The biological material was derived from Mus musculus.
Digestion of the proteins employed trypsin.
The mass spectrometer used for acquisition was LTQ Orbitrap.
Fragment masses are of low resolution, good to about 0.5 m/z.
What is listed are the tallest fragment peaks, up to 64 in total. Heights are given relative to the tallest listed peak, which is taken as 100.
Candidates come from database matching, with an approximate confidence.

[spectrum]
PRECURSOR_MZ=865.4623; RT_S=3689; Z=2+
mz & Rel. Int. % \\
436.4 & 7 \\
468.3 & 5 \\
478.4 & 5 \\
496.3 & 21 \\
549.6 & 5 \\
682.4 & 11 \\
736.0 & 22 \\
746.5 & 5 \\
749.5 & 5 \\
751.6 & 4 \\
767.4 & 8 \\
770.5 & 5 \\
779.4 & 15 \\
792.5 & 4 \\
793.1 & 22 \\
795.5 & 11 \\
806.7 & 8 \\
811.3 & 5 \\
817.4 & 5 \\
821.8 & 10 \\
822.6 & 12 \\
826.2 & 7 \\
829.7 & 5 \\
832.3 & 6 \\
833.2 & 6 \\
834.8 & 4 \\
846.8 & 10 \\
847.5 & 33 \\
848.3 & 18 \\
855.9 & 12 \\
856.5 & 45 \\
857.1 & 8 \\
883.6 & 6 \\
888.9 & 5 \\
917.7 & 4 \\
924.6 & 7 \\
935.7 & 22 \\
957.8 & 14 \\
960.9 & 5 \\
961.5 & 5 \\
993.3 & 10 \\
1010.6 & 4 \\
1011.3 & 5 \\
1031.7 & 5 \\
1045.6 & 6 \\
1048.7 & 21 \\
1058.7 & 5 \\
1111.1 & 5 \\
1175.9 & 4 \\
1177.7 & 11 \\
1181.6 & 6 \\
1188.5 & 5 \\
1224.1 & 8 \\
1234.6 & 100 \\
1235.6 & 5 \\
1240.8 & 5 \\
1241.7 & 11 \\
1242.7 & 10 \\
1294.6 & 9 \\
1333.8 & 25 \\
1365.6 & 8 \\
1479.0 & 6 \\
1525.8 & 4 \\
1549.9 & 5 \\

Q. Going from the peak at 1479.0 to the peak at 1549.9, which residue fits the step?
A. That is a gap of 70.9, so it matches alanine (A) (residue mass 71.0).

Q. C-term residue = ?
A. R (arginine).

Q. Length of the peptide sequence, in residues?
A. Peptide length = 16 residues.

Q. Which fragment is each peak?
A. 436.4 = y4 | 549.6 = y5 +L | 806.7 = y7 +QE | 935.7 = y8 +E | 1048.7 = y9 +I | 1177.7 = y10 +E | 1234.6 = y11 +G | 1333.8 = y12 +V | 736.0 = y13^2+ +H | 779.4 = y14^2+ +S | 496.3 = b5 | 682.4 = b7 +GE | 795.5 = b8 +I | 924.6 = b9 +E | 1181.6 = b11 +QE | 1294.6 = b12 +L | 1365.6 = b13 +A | 1479.0 = b14 +L | 1549.9 = b15 +A | 917.7 = y8-H2O | 1031.7 = y9-NH3 | 478.4 = b5-H2O | 767.4 = a8 | 856.5 = precursor-H2O^2+ | 1235.6 = y11 M+1

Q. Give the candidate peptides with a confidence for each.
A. ATSHVGEIEQELALAR[+6.0201] (secure, 99%)

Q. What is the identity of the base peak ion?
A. m/z 1234.6 = y11; the last 11 residues (GEIEQELALAR), charge 1+.

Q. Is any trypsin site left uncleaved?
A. Zero missed sites.

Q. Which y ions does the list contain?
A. y4, y5, y7, y8, y9, y10, y11, y12, y13 and y14.

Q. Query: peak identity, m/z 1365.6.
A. The identity of the m/z 1365.6 peak is b13: the first 13 residues (ATSHVGEIEQELA), charge 1+.